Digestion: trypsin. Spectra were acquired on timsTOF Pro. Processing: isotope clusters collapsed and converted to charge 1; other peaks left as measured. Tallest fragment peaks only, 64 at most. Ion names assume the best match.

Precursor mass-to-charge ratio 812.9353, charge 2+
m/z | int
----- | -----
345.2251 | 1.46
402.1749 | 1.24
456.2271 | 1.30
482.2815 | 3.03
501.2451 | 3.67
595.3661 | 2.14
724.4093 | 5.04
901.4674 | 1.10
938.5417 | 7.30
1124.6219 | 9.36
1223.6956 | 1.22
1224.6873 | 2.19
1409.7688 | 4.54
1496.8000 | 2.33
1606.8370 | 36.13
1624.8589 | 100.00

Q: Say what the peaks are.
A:
ion	m/z
y3 +AVR	345.2251
y4 +H	482.2815
y5 +L	595.3661
y6 +E	724.4093
y7 +K[hydroxyisobutyryl]	938.5417
y8 +W	1124.6219
y9 +V	1223.6956
y10 +W	1409.7688
y11 +S	1496.8000
b3 +QSW	402.1749
b4 +V	501.2451
p	1624.8589

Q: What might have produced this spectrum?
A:
- QSWVWK[hydroxyisobutyryl]ELHAVR | good

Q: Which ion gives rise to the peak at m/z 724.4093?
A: The peak at m/z 724.4093 is y6: the last 6 residues (ELHAVR), charge 1+.